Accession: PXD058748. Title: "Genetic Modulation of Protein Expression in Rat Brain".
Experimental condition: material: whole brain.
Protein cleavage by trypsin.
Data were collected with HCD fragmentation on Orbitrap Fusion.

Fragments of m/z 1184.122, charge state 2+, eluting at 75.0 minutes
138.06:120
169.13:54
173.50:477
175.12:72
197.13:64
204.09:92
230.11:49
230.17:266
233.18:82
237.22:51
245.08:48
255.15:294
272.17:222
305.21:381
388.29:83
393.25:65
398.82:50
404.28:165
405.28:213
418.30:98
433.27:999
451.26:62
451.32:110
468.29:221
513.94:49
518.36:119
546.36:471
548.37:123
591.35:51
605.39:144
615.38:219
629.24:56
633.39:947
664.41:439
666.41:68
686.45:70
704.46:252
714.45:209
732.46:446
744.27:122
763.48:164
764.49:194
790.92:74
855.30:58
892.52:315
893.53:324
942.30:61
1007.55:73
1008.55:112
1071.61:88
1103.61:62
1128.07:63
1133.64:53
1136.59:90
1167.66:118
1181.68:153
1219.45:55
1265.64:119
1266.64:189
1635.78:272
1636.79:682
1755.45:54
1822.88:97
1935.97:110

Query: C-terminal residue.
The residue is arginine (R).

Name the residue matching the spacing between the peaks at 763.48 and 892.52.
Delta = 129.04; match: glutamate (E) (residue mass 129.04).

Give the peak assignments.
175.12	y1 +R
272.17	y2 +P
468.29	y4 +PV
664.41	y6 +PV
763.48	y7 +V
892.52	y8 +E
1007.55	y9 +D
1136.59	y10 +E
1265.64	y11 +E
1635.78	y15
433.27	b1 +[TMTpro]-Q
546.36	b2 +L
633.39	b3 +S
732.46	b4 +V
255.15	y2-17
451.26	y4-17
615.38	b3-18
714.45	b4-18
405.28	a1
518.36	a2
605.39	a3
704.46	a4
169.13	int(VP-28)
197.13	int(VP)
245.08	int(DE)
393.25	int(VPVP)
629.24	int(PASDEE)
305.21	cleaved tag
893.53	y8 iso1

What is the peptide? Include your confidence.
[TMTpro]-QLSVPASDEEDEVPVPVPR
Probability correct: 0.99

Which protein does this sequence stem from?
ATP-binding cassette sub-family F member 1 (Abcf1, Q6MG08), residues 103 to 121.

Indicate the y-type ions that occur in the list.
y1, y2, y4, y6, y7, y8, y9, y10, y11 and y15.